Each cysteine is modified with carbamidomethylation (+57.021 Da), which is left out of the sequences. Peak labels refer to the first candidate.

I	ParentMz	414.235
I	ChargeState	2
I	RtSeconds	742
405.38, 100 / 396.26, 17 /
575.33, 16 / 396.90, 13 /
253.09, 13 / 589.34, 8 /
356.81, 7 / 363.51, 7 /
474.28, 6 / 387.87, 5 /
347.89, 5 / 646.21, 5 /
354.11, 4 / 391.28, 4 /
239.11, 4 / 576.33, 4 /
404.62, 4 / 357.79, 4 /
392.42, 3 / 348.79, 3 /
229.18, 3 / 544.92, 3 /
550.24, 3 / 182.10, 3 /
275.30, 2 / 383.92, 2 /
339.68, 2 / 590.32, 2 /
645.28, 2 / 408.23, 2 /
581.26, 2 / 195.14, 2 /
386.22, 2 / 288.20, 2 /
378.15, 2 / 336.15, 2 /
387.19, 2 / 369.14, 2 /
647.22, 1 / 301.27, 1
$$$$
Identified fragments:
* 239.11 = b_2
* 354.11 = b_3
* 405.38 = precursor-H2O^2
* 474.28 = y_4
* 589.34 = y_5
* 590.32 = y_5+i
Call: THDIITK 85%
Mods: none
Share of listed intensity explained: 46%
Species: Homo sapiens
Peptide ends: one end was not made by the enzyme

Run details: Origin (species): Homo sapiens. Conditions of this sample: method: Orbitrap Fusion Lumos, chymotrypsin digest, CID. For digestion, chymotrypsin was used. The experiment used CID for fragmentation. Fragments were measured at unit resolution, so match them within 0.5 m/z.